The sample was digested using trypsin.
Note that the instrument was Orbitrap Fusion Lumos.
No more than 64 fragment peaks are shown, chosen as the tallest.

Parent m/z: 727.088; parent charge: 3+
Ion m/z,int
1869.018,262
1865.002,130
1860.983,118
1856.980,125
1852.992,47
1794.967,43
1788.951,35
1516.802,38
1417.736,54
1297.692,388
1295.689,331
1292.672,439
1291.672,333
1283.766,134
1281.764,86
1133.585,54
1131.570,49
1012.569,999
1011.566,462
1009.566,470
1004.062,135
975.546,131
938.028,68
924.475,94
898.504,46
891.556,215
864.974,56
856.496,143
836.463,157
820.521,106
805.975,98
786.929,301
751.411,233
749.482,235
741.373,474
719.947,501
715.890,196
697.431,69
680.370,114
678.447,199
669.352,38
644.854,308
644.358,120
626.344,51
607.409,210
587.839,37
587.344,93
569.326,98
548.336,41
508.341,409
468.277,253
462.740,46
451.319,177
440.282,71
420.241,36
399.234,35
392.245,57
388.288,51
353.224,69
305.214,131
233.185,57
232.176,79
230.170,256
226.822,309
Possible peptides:
1) [TMTpro]-YTGN[Deamidated]K[TMTpro]DAAAAVGK[TMTpro] (prob. 99%)
Modified residues: a TMTpro tag on the N-terminus, deamidation on N4, a TMTpro tag on K5 and a TMTpro tag on K13
Molecular formula: C78[13C]21H162N18[15N]6O29
Calculated monoisotopic mass: 2178.2466 Da
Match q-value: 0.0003
Measured neutral mass: 2178.242 Da
Peaks accounted for: 305.21 -> whole tag, 440.28 -> a1, 451.32 -> y1, 468.28 -> b1, 508.34 -> y2, 548.34 -> int N[Deamidated]K[TMTpro], 569.33 -> b2, 587.34 -> b5 2+, 607.41 -> y3, 626.34 -> b3, 644.85 -> b6 2+, 678.45 -> y4, 680.37 -> b7 2+, 715.89 -> b8 2+, 719.95 -> y9 2+, 741.37 -> b4, 749.48 -> y5, 751.41 -> b9 2+, 786.93 -> b10 2+, 805.98 -> y11 2+, 820.52 -> y6, 836.46 -> b11 2+, 856.50 -> y12 2+, 864.97 -> b12 2+, 891.56 -> y7